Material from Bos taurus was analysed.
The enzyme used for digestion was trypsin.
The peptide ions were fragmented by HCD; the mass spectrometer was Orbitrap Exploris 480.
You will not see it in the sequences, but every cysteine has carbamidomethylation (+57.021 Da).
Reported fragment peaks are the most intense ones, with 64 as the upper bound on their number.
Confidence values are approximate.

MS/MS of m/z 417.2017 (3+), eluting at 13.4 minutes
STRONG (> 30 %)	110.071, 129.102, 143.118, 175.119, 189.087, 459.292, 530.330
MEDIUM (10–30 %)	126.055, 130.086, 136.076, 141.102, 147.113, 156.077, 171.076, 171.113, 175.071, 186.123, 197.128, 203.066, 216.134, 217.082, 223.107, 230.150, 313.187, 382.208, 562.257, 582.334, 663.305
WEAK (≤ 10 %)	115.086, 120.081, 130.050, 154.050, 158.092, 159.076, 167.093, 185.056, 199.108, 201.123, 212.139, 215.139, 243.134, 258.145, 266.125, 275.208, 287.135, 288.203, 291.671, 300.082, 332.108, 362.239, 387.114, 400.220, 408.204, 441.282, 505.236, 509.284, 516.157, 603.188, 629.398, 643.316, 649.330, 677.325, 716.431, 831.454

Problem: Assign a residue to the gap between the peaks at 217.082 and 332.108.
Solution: Between the peaks lies a gap of 115.026, matching aspartate (D), for which the residue mass is 115.027.

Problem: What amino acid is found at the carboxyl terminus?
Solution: It is lysine (K).

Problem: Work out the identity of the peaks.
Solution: {"129.102": "y1-H2O", "130.086": "y1-NH3", "147.113": "y1", "189.087": "a2", "217.082": "b2", "230.150": "y4++", "258.145": "internal SVA", "275.208": "y2", "313.187": "internal PSK", "332.108": "b3", "362.239": "y3", "441.282": "y4-H2O", "459.292": "y4", "516.157": "b5-H2O", "530.330": "y5", "603.188": "b6-H2O", "629.398": "y6", "716.431": "y7", "831.454": "y8"}

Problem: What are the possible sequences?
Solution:
1. SEDSDSVAPSKK (99%)

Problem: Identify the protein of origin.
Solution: Phosducin (PDC, F1MSE1), residues 36 to 47.

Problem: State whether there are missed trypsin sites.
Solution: Yes, 1; the enzyme did not cut after K11.